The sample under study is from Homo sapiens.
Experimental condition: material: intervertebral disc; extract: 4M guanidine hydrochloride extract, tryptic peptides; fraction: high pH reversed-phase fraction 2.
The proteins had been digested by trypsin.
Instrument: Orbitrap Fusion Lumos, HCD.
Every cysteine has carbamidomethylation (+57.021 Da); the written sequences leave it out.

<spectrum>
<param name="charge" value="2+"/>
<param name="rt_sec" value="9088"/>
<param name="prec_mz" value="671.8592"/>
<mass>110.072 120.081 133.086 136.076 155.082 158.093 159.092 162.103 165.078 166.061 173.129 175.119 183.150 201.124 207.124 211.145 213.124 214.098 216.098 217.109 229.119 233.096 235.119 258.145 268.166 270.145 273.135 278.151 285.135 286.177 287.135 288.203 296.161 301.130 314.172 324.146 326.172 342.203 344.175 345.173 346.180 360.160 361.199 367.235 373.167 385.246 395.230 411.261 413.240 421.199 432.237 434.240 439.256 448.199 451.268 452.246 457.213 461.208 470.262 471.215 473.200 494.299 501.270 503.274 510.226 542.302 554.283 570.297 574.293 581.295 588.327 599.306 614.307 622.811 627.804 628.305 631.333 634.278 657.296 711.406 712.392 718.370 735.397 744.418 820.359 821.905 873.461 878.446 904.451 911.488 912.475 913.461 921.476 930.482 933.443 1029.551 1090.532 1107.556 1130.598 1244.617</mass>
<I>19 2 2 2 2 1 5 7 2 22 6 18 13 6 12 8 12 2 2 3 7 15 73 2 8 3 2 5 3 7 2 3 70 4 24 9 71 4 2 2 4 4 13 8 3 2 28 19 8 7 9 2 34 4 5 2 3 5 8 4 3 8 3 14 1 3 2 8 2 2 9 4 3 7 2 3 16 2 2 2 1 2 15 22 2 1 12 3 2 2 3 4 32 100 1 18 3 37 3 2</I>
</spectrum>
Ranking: {"(fo)-LATVGELQAAWR": 0.85}
Precursor error: -0.2 ppm
Explained intensity: 43%
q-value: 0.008
Protein match: Versican core protein (VCAN, P13611)
Protein positions: 277-288
Species: Homo sapiens
Measured neutral mass: 1341.704 Da
Order not shown by the fragments: L1-A2
Fragment matches: y8 930.482, b3-H2O 296.161, b4-H2O 395.230, b3 314.172, y6 744.418, y9 1029.551, y1 175.119, y5 631.333, y4 503.274, y2 361.199, y7 873.461, b2 213.124, y3 432.237, b4 413.240, b5 470.262, a3 286.177, internal TV-CO 173.129, internal TV 201.124, immonium W 159.092, b6 599.306, y8-NH3 913.461, y8-H2O 912.475, y5-NH3 614.307, y10 1130.598, y2-NH3 344.175, b9 911.488, b6-H2O 581.295, internal TVG 258.145, a4 385.246, y1-NH3 158.093, b7 712.392